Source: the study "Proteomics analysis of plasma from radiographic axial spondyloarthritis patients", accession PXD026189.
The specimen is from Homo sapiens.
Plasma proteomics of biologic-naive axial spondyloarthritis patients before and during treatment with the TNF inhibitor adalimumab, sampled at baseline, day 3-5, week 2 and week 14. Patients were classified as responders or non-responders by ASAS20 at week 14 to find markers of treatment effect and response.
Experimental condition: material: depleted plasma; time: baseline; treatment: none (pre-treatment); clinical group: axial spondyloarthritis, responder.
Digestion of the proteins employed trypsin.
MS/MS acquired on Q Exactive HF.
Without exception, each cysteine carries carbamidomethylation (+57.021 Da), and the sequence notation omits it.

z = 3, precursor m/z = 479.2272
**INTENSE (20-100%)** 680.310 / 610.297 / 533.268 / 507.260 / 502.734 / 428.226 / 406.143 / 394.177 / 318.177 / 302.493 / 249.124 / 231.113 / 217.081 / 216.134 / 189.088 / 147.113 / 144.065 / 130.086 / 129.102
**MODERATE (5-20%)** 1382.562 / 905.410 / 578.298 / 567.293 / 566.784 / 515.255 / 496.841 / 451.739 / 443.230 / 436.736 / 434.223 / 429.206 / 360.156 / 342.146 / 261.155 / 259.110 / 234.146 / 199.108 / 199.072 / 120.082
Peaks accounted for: 147.113 -> y1 | 234.146 -> y2 | 394.177 -> y3 | 507.260 -> y4 | 905.410 -> y7 | 502.734 -> y8^2+ | 566.784 -> y9^2+ | 610.297 -> y10^2+ | 217.081 -> b2 | 129.102 -> y1-H2O | 130.086 -> y1-NH3 | 216.134 -> y2-H2O | 578.298 -> y10-CH4SO^2+ | 199.072 -> b2-H2O | 189.088 -> a2
Interpretation: DTSKVM[+15.9949]NHICSK [99%]
Modifications: oxidation on M6
Chemical formula: C57H98N18O21S2
Theoretical neutral mass: 1434.6595 Da
Error: +0.2 ppm
Bonds covered: 8 of 11
Protein: Afamin (AFM, P43652)
Protein positions: 280-291
Organism: Homo sapiens
Neutral mass: 1434.660 Da
Order not fixed by the main ion series: D1-T2, M6-H8